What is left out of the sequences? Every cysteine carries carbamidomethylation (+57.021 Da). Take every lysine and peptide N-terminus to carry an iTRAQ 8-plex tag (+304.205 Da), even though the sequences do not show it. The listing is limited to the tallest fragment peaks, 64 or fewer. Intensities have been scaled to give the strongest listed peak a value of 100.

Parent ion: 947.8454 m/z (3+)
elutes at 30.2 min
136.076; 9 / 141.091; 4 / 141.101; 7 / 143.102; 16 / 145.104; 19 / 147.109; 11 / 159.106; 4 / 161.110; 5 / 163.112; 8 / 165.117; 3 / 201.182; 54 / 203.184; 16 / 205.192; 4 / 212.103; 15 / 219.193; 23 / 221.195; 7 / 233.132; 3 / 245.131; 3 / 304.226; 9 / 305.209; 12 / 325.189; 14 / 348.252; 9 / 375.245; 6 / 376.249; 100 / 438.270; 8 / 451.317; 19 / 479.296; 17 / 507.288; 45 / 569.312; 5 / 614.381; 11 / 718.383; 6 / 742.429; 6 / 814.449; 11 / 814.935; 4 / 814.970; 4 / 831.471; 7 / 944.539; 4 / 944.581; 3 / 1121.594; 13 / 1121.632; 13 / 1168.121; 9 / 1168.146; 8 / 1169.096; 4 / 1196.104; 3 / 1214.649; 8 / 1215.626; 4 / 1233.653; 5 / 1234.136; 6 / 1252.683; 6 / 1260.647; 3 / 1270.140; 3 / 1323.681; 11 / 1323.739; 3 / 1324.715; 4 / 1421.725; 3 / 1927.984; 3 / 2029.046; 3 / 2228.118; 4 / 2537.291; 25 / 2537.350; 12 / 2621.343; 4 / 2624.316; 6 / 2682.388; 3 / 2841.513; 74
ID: AMPNILMLRPADGNETAGAYK 99%
Precursor error: +0.2 ppm
Cleavages seen: 11 of 20
Precursor neutral mass: 2840.514 Da
Fragment assignments:
ion	m/z
b1	376.249
precursor	2841.513
b2	507.288
y1	451.317
a2	479.296
int(PNI)	325.189
whole tag	305.209
y2	614.381
b12++	814.449
Y immonium	136.076
y19++	1168.121
a1	348.252
int(PNIL)	438.270
b5	831.471
b4	718.383
y4	742.429
int(PNILM)	569.312
y20++	1233.653
b19	2228.118
b6	944.539
b15	1927.984
b20++	1196.104
b16	2029.046

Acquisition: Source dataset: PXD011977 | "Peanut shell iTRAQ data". This sample is of Arachis hypogaea origin. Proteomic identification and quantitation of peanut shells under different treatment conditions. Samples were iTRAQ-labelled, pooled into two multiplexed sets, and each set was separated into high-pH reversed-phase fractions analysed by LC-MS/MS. Peptides were produced with trypsin as the protease. Acquired on TripleTOF 5600.